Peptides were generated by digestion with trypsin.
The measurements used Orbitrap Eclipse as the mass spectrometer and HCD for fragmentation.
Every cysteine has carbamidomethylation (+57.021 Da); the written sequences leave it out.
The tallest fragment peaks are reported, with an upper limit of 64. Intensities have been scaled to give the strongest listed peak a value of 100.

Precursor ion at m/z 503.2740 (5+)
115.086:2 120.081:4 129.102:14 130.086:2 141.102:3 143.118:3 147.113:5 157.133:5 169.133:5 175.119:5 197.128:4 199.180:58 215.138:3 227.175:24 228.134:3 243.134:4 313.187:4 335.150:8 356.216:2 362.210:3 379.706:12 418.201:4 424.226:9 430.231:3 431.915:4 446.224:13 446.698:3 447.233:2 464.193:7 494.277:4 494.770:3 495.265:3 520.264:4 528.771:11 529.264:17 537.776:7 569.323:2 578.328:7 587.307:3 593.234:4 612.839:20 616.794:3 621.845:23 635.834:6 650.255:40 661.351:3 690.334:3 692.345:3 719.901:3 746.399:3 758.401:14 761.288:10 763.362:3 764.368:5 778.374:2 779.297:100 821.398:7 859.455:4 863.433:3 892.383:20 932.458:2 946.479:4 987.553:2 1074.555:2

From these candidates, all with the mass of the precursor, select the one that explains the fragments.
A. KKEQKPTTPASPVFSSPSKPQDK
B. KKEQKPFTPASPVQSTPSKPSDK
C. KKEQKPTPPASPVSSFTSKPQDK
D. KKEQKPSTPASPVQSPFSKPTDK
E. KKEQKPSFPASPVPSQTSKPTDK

Selected: B, KKEQKPFTPASPVQSTPSKPSDK. Matched b and y ions by option: 3 for A, 20 for B, 3 for C, 2 for D and 2 for E.

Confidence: secure, 99%
Annotation:
  147.11 y1
  446.22 y4
  661.35 y6
  758.40 y7
  379.71 y7 2+
  859.46 y8
  430.23 y8 2+
  946.48 y9
  1074.56 y10
  537.78 y10 2+
  587.31 y11 2+
  635.83 y12 2+
  424.23 y12 3+
  129.10 b2 2+
  987.55 b8
  494.28 b8 2+
  362.21 b9 3+
  578.33 b10 2+
  621.85 b11 2+
  719.90 b13 2+
  130.09 y1-NH3
  528.77 y10-H2O 2+
  529.26 y10-NH3 2+
  313.19 b5-NH3 2+
  569.32 b10-H2O 2+
  612.84 b11-H2O 2+
  120.08 immonium F
Probable second peptide in the scan: LLEGEECR, 2+, precursor 503.24. Ions: y1 175.12, b2 227.18, y2 335.15, b3 356.22, y3 464.19, y4 593.23, y5 650.26, y6 779.30, y7 892.38